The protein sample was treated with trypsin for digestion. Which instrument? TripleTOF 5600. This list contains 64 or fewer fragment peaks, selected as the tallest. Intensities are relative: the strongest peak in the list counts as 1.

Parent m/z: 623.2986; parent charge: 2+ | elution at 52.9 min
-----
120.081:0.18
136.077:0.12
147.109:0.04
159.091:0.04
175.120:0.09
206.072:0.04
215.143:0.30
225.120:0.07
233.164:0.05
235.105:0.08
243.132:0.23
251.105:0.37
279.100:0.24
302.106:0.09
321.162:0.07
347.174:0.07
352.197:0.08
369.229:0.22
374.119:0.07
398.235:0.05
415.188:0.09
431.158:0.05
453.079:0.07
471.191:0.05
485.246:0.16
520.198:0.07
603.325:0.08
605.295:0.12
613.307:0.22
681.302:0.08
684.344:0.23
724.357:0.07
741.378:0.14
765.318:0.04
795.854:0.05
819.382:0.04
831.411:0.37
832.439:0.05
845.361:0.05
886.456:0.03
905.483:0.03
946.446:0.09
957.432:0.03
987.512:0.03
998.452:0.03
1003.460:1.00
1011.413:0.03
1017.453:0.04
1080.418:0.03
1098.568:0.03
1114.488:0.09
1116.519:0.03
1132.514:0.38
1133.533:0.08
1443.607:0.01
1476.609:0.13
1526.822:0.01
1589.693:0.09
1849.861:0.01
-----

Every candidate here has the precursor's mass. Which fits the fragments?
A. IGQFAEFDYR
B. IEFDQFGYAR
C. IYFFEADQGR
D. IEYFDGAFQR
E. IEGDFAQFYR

Option E: IEGDFAQFYR. b and y ion matches: 2 for A, 6 for B, 2 for C, 5 for D and 10 for E.

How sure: 99%
Annotation:
* 120.081 = imm. F
* 136.077 = imm. Y
* 175.120 = y1
* 215.143 = a2
* 225.120 = b2-H2O
* 243.132 = b2
* 321.162 = y2-NH3
* 415.188 = b4
* 485.246 = y3
* 613.307 = y4
* 684.344 = y5
* 831.411 = y6
* 946.446 = y7
* 1003.460 = y8
* 1114.488 = y9-H2O
* 1132.514 = y9